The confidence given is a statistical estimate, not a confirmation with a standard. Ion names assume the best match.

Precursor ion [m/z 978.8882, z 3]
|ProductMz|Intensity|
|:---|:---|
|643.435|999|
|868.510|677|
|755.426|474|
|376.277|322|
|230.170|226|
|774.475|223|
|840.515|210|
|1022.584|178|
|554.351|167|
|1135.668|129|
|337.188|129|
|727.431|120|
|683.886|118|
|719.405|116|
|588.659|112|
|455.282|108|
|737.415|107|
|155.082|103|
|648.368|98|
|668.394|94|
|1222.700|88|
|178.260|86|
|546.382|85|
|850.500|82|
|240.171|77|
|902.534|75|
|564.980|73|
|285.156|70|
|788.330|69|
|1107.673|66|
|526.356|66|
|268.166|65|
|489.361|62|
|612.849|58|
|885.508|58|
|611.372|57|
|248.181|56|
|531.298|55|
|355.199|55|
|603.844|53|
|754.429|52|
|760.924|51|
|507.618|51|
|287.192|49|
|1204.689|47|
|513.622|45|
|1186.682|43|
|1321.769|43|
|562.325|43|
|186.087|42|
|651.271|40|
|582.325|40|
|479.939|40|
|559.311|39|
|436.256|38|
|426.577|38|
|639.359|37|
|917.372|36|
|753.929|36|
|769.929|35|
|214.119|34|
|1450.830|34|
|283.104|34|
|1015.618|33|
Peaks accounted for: [(376.28, "y1 +K(tmt)"), (489.36, "y2 +I"), (546.38, "y3 +G"), (643.44, "y4 +P"), (774.48, "y5 +M"), (902.53, "y6 +Q"), (1015.62, "y7 +L"), (1186.68, "y9 +GN"), (287.19, "b1 +(tmt)-G"), (455.28, "b3 +PA"), (554.35, "b4 +V"), (611.37, "b5 +G"), (668.39, "b6 +G"), (755.43, "b7 +S"), (868.51, "b8 +L"), (1022.58, "b10 +PG"), (1135.67, "b11 +I"), (1222.70, "b12 +S"), (1321.77, "b13 +V"), (885.51, "y6-NH3"), (737.42, "b7-H2O"), (850.50, "b8-H2O"), (1204.69, "b12-H2O"), (526.36, "a4"), (727.43, "a7"), (840.52, "a8"), (1107.67, "a11"), (155.08, "int PG"), (186.09, "int QG"), (214.12, "int VGG"), (268.17, "int PAV"), (285.16, "int VQG"), (355.20, "int GSLP"), (582.33, "int PGISVQ"), (230.17, "intact tag")]
Peptide: (tmt)-GPAVGGSLPGISVQGLEGNLQMPGIK(tmt)
Probability: 99%
Runners-up: none found
Error: +0.5 ppm | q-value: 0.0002

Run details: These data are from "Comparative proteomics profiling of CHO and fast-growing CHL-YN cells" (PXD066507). The analysed material came from Cricetulus griseus. Experimental condition: tmt channels: CHO-K1-IgG cells, CHL-YN-IgG cells, lung tissue (triplicates); fraction: 12. The protease used was trypsin. Fragmentation: HCD; instrument: Orbitrap Fusion Lumos.